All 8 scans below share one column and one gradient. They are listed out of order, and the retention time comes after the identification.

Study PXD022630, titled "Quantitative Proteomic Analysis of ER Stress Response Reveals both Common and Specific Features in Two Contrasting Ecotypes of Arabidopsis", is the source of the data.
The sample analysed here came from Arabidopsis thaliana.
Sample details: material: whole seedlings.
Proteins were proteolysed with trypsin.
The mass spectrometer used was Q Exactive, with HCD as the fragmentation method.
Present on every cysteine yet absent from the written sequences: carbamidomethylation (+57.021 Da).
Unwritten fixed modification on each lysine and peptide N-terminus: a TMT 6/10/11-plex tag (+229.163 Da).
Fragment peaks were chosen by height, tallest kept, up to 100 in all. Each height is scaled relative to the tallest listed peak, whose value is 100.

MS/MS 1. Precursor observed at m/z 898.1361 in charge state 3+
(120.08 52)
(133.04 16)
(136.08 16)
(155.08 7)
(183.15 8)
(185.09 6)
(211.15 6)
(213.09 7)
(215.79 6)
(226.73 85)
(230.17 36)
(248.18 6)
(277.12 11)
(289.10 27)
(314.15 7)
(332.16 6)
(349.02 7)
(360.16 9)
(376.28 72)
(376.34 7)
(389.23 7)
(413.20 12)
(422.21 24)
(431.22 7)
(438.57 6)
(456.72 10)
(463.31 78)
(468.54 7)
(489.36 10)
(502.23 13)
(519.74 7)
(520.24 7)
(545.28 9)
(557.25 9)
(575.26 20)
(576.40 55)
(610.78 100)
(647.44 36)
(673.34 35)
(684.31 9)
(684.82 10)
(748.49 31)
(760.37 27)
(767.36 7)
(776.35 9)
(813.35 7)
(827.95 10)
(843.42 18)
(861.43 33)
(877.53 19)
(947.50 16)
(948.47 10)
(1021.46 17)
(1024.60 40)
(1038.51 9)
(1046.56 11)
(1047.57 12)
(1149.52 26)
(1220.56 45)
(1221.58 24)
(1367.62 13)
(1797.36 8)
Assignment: ADEQSTCQAFTTVFETALSK
Confidence: 0.99
Explained peaks: 120.08 = immonium F; 133.04 = immonium C(cam); 230.17 = tag ion; 277.12 = internal FE; 289.10 = internal CQ; 376.28 = y1; 463.31 = y2; 545.28 = b3; 576.40 = y3; 647.44 = y4; 673.34 = b4; 748.49 = y5; 760.37 = b5; 827.95 = y13-NH3++; 843.42 = b6-H2O; 861.43 = b6; 877.53 = y6; 1021.46 = b7; 1024.60 = y7; 1149.52 = b8; 1220.56 = b9; 1221.58 = b9 iso1; 1367.62 = b10
RT (min): 47.7

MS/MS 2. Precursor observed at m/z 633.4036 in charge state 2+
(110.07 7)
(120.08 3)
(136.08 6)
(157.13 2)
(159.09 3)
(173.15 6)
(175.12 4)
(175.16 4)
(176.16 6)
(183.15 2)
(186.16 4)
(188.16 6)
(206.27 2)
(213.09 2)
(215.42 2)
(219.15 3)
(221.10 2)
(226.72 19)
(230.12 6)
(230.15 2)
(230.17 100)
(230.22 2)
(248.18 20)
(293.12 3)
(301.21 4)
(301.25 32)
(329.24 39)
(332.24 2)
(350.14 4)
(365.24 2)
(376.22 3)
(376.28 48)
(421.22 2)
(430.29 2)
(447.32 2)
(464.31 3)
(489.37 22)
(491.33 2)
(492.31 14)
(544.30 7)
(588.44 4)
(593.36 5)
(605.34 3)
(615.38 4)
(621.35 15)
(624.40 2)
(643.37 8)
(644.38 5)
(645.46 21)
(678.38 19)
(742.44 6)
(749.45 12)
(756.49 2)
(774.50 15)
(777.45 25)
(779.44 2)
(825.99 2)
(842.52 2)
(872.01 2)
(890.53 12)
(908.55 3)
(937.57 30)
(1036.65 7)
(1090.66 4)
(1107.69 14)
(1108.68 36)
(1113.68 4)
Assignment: VYEGVIK
Confidence: 0.99
Explained peaks: 136.08 = immonium Y; 230.17 = tag ion; 293.12 = internal YE; 301.25 = a1; 329.24 = b1; 350.14 = internal YEG; 376.28 = y1; 464.31 = a2; 489.37 = y2; 492.31 = b2; 588.44 = y3; 593.36 = a3; 621.35 = b3; 624.40 = prec-H2O++; 645.46 = y4; 678.38 = b4; 749.45 = a5; 756.49 = y5-H2O; 774.50 = y5; 777.45 = b5; 890.53 = b6; 937.57 = y6
RT (min): 22.4

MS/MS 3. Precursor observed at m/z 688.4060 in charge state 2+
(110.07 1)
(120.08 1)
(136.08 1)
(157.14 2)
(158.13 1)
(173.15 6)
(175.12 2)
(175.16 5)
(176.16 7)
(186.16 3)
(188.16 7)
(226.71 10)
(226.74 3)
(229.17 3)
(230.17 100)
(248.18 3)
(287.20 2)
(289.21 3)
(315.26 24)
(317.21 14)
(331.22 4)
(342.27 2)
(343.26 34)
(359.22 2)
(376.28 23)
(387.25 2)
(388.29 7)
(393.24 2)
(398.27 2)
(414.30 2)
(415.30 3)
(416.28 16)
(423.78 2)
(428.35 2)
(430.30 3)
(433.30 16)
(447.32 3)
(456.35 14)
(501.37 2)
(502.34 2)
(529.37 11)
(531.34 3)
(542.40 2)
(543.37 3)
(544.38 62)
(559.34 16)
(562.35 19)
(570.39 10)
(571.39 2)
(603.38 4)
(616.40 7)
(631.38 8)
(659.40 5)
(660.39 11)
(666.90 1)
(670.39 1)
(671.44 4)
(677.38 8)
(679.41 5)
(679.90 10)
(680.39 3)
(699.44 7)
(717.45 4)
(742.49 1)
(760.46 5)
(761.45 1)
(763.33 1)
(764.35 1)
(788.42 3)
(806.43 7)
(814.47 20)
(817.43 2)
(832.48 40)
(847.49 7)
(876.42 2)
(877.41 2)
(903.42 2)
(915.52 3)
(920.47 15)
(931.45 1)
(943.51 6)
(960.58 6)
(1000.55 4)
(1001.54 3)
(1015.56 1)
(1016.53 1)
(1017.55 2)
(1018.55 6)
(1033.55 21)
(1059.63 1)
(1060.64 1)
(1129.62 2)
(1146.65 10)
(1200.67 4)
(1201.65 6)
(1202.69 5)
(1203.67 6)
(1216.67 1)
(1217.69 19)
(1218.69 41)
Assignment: ILNEDEGK
Confidence: 0.99
Explained peaks: 230.17 = tag ion; 315.26 = a1; 343.26 = b1; 376.28 = y1; 415.30 = y2-H2O; 416.28 = y2-NH3; 428.35 = a2; 433.30 = y2; 456.35 = b2; 542.40 = a3; 562.35 = y3; 570.39 = b3; 571.39 = b3 iso1; 671.44 = a4; 677.38 = y4; 679.41 = prec-H2O++; 679.90 = prec-NH3++; 680.39 = prec-NH3++ iso1; 699.44 = b4; 806.43 = y5; 814.47 = b5; 915.52 = a6; 920.47 = y6; 943.51 = b6; 1016.53 = y7-NH3; 1033.55 = y7
Apparently also in the isolation window: SVLSTDPAK (2+), giving 447.32 = y2; 529.37 = b3; 544.38 = y3; 616.40 = b4; 659.40 = y4; 717.45 = b5; 760.46 = y5; 832.48 = b6; 847.49 = y6; 960.58 = y7
RT (min): 16.0

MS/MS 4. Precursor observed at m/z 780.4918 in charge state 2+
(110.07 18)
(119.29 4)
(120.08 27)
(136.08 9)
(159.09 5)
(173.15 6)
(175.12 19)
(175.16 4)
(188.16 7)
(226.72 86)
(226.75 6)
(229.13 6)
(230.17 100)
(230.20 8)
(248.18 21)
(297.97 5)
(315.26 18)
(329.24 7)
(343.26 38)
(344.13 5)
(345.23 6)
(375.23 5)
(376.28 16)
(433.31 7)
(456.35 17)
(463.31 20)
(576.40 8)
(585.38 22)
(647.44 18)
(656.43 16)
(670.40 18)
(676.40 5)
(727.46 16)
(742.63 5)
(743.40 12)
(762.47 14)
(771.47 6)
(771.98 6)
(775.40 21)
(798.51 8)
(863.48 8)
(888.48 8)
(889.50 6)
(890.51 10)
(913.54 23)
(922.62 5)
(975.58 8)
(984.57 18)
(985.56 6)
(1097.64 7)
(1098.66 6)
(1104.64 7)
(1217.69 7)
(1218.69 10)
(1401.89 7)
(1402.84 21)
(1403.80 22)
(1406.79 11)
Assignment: LLEAAADAISK
Confidence: 0.99
Explained peaks: 230.17 = tag ion; 315.26 = a1; 343.26 = b1; 376.28 = y1; 456.35 = b2; 463.31 = y2; 576.40 = y3; 585.38 = b3; 647.44 = y4; 656.43 = b4; 727.46 = b5; 762.47 = y5; 771.47 = prec-H2O++; 771.98 = prec-NH3++; 798.51 = b6; 913.54 = b7; 975.58 = y8; 984.57 = b8; 985.56 = b8 iso1; 1097.64 = b9; 1104.64 = y9; 1217.69 = y10; 1218.69 = y10 iso1
RT (min): 37.4

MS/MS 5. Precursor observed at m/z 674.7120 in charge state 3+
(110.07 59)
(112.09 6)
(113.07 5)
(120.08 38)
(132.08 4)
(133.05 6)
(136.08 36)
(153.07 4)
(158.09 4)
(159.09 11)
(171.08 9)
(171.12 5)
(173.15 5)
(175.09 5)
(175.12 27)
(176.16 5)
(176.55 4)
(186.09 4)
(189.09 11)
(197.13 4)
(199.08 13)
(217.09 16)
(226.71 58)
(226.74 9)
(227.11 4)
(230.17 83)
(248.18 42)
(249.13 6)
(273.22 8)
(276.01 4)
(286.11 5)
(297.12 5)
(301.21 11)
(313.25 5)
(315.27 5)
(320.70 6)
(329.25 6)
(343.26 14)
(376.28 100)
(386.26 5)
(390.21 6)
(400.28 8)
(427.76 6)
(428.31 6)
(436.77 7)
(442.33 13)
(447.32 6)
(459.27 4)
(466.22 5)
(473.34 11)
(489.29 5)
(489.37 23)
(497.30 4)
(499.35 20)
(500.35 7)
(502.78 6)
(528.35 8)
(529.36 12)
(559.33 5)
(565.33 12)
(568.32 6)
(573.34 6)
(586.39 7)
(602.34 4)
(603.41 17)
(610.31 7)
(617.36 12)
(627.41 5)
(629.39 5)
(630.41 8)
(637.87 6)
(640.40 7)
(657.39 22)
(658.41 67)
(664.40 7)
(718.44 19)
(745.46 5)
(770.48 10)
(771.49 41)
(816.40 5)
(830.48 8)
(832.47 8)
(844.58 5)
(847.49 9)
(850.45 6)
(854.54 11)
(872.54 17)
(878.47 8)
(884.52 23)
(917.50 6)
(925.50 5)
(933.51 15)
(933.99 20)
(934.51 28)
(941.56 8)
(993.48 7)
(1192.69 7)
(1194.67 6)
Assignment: IVSELTSESEDNLK
Confidence: 0.99
Explained peaks: 230.17 = tag ion; 315.27 = a1; 343.26 = b1; 376.28 = y1; 442.33 = b2; 489.37 = y2; 529.36 = b3; 603.41 = y3; 630.41 = a4; 640.40 = b4-H2O; 658.41 = b4; 718.44 = y4; 771.49 = b5; 847.49 = y5; 854.54 = b6-H2O; 872.54 = b6; 917.50 = y6-NH3; 934.51 = y6; 941.56 = b7-H2O
RT (min): 31.3

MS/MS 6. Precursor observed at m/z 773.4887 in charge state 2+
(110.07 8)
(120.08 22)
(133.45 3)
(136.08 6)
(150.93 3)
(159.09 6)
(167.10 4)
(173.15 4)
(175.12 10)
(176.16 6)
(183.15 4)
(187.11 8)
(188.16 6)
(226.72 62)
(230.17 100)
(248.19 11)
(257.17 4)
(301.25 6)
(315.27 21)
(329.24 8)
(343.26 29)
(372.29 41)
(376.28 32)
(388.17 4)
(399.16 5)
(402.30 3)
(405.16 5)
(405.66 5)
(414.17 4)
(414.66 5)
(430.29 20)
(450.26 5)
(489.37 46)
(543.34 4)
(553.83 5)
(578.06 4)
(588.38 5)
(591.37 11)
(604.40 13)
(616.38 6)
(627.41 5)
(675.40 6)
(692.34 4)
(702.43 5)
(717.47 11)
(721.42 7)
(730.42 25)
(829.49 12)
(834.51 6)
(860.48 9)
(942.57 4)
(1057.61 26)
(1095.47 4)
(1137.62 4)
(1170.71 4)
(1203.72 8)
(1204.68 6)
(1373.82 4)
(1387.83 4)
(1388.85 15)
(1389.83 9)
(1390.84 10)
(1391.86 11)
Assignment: ISWNVLDLK
Confidence: 0.99
Explained peaks: 159.09 = immonium W; 230.17 = tag ion; 315.27 = a1; 343.26 = b1; 376.28 = y1; 388.17 = internal SWN; 402.30 = a2; 430.29 = b2; 489.37 = y2; 588.38 = a3; 604.40 = y3; 616.38 = b3; 702.43 = a4; 717.47 = y4; 730.42 = b4; 829.49 = b5; 942.57 = b6; 1057.61 = b7; 1170.71 = b8; 1203.72 = y8
RT (min): 45.0

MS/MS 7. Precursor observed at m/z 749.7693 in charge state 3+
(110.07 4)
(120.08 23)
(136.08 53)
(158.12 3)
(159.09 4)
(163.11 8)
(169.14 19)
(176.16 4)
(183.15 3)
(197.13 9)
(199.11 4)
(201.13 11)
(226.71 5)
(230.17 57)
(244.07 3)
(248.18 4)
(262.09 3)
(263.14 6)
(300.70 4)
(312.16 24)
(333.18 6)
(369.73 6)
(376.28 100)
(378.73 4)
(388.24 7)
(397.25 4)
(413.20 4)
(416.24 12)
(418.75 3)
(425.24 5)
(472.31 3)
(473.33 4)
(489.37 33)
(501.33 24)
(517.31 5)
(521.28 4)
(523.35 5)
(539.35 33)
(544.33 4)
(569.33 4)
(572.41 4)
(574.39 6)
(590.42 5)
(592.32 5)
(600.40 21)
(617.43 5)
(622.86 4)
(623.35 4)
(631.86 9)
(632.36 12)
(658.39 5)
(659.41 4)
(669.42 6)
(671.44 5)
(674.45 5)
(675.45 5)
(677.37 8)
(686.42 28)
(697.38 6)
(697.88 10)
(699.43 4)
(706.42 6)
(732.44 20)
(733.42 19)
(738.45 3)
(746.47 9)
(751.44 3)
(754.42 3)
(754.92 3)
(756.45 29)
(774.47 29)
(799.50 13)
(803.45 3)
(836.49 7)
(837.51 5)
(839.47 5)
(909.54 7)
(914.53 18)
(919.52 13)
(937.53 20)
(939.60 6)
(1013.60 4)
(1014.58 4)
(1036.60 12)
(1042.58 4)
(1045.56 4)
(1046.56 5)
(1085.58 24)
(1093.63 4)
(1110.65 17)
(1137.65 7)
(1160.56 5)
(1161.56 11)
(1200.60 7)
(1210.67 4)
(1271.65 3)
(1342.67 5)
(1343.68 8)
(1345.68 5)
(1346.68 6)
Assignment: SALVSSYVTPVDLFYK
Confidence: 0.99
Explained peaks: 120.08 = immonium F; 136.08 = immonium Y; 169.14 = internal PV-CO; 197.13 = internal PV; 199.11 = internal TP; 201.13 = internal VT; 230.17 = tag ion; 263.14 = internal YV; 312.16 = internal PVD; 376.28 = y1; 388.24 = b2; 397.25 = internal VTPV; 413.20 = internal TPVD; 425.24 = internal PVDL; 473.33 = a3; 501.33 = b3; 539.35 = y2; 572.41 = a4; 600.40 = b4; 669.42 = b5-H2O; 686.42 = y3; 746.47 = a6; 756.45 = b6-H2O; 774.47 = b6; 799.50 = y4; 909.54 = a7; 914.53 = y5; 919.52 = b7-H2O; 937.53 = b7; 1013.60 = y6; 1036.60 = b8; 1093.63 = y7-NH3; 1110.65 = y7; 1137.65 = b9
RT (min): 49.3

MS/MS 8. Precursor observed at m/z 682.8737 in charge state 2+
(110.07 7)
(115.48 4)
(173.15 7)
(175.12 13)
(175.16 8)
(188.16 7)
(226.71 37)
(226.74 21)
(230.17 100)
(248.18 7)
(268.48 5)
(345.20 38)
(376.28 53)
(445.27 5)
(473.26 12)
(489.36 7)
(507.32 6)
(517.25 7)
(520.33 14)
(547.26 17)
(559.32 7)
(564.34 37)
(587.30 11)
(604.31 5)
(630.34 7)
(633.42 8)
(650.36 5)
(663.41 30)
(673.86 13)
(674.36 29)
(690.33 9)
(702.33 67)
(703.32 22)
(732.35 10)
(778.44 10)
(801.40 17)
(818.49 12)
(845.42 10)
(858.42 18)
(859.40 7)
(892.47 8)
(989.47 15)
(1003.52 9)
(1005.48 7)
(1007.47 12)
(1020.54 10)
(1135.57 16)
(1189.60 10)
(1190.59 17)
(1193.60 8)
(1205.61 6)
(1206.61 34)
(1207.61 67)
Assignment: DQNDVGMK
Confidence: 0.99
Explained peaks: 230.17 = tag ion; 345.20 = b1; 376.28 = y1; 445.27 = a2; 473.26 = b2; 507.32 = y2; 564.34 = y3; 587.30 = b3; 663.41 = y4; 673.86 = prec-H2O++; 674.36 = prec-NH3++; 702.33 = b4; 703.32 = b4 iso1; 778.44 = y5; 801.40 = b5; 858.42 = b6; 892.47 = y6; 989.47 = b7; 1003.52 = y7-NH3; 1020.54 = y7
RT (min): 9.5